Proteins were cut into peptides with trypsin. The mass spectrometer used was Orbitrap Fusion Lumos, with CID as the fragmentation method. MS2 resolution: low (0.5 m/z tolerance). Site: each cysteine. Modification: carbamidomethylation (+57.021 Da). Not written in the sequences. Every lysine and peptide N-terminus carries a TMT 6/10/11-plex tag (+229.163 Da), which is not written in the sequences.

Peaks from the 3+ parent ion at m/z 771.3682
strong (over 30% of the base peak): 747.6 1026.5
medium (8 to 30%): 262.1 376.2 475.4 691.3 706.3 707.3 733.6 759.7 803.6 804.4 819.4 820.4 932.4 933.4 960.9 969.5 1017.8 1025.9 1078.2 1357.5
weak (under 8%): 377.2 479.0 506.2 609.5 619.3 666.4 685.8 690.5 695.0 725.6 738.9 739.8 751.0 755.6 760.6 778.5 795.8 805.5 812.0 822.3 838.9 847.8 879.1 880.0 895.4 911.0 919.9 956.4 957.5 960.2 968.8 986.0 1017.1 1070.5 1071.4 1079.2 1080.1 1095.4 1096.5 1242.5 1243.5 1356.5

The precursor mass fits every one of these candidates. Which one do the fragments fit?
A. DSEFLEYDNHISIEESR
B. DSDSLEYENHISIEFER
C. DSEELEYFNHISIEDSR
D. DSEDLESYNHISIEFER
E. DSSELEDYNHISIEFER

C, that is, DSEELEYFNHISIEDSR.

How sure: 0.99
Assignments: 262.1 y2, 506.2 y4, 619.3 y5, 706.3 y6, 819.4 y7, 956.4 y8, 1070.5 y9, 609.5 y10^2, 755.6 y12^2, 812.0 y13^2, 932.4 b6, 1095.4 b7, 1242.5 b8, 1356.5 b9, 747.6 b10^2, 1025.9 b15^2, 707.3 y6+i, 820.4 y7+i, 933.4 b6+i, 1071.4 y9+i